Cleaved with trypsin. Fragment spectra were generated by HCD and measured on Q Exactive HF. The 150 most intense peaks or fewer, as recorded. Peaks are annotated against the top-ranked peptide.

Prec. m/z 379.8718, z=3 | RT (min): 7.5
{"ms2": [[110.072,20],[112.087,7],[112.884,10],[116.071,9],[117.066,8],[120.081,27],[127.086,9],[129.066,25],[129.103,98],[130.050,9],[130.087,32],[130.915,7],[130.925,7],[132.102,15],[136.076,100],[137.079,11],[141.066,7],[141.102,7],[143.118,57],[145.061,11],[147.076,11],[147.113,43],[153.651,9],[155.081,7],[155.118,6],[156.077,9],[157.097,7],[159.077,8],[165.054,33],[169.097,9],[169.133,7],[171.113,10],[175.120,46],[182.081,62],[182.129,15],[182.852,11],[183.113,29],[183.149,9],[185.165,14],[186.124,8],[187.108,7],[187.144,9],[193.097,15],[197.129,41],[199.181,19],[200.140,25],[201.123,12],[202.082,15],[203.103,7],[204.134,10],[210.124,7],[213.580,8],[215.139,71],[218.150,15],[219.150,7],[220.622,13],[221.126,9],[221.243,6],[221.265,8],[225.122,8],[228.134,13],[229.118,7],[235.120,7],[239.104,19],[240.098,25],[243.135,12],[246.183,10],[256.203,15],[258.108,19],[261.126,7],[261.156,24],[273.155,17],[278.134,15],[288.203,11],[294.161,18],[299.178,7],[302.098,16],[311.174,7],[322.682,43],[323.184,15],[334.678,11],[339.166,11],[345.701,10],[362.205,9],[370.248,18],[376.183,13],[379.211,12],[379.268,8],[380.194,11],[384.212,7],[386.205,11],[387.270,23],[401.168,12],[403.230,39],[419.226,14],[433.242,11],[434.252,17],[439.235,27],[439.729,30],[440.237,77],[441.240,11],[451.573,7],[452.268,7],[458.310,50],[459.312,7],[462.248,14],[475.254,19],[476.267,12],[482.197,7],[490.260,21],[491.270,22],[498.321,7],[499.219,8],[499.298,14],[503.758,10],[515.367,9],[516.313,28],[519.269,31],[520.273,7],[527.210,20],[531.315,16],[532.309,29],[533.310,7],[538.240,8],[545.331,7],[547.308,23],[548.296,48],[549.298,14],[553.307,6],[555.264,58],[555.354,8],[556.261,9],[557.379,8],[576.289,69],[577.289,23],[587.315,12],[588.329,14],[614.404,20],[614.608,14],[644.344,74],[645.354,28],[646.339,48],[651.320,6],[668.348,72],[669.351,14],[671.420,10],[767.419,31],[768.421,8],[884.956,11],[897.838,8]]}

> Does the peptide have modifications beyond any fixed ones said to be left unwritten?
The answer is no.

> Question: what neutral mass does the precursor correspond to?
It comes to 1136.594 Da, via (m/z − 1.00728) × 3.

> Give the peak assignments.
y3 440.237
y5 668.348
a2 215.139
y4 555.264
y1 175.120
y6 767.419
y7-NH3++ 439.729
y7-H2O++ 439.235
immonium H 110.072
y4++ 278.134
y5 M+1 669.351
y3++ 220.622
b2 243.135
y3 M+1 441.240
y5++ 334.678
y8-H2O++ 503.758
b2-H2O 225.122
y6 M+1 768.421
y4-NH3 538.240
y6++ 384.212
immonium R-NH3 112.087
y5-NH3 651.320

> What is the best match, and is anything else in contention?
LEQVLDHQR, probability 99%

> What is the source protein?
Large ribosomal subunit protein uL22A (RPL17A, P05740), residues 48 to 56.